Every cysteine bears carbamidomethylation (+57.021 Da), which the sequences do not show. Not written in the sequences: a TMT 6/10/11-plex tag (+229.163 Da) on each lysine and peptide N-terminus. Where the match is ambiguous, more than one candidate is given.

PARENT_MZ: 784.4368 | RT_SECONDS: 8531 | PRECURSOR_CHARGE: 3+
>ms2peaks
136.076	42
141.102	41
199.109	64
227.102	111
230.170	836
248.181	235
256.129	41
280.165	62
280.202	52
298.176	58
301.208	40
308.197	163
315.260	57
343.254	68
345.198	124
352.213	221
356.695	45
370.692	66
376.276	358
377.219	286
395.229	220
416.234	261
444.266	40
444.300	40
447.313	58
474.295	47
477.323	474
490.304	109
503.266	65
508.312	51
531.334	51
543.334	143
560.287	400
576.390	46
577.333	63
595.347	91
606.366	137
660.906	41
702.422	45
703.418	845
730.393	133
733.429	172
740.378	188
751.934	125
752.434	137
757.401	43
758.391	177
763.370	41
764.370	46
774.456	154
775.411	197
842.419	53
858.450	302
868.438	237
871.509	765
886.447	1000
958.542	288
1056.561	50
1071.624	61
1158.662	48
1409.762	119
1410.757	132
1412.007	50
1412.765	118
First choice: ADSGPTQPPLSLSPAPETK - 99%
PTMs: only the fixed ones
Theoretical neutral mass: 2350.2786 Da
Bonds covered: 15 of 18
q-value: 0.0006
From protein: Protein transport protein Sec16A (SEC16A, O15027)
Protein's organism: Homo sapiens
Neutral mass: 2350.289 Da
Peak annotations:
376.28 y1
477.32 y2
606.37 y3
703.42 y4
352.21 y4^2+
774.46 y5
871.51 y6
958.54 y7
1071.62 y8
1158.66 y9
733.43 y12^2+
301.21 b1
416.23 b2
503.27 b3
560.29 b4
758.39 b6
886.45 b7
740.38 b6-H2O
868.44 b7-H2O
730.39 a6
858.45 a7
199.11 internal-PT
227.10 internal-PE
256.13 internal-GPT
280.17 internal-PLS-H2O
298.18 internal-PLS
308.20 internal-PPL
395.23 internal-PPLS
508.31 internal-PPLSL
595.35 internal-PPLSLS
230.17 intact tag

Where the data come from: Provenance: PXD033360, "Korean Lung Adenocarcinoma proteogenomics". Organism(s): Homo sapiens. Conditions of this sample: material: lung tissue; clinical group: never-smoker lung adenocarcinoma without EGFR or ALK alteration; extract: tryptic peptides, high-pH reversed-phase fraction, global proteome; fraction: 10. Proteins were digested with trypsin. The fragmentation method was HCD, and the measurements were made on Q Exactive.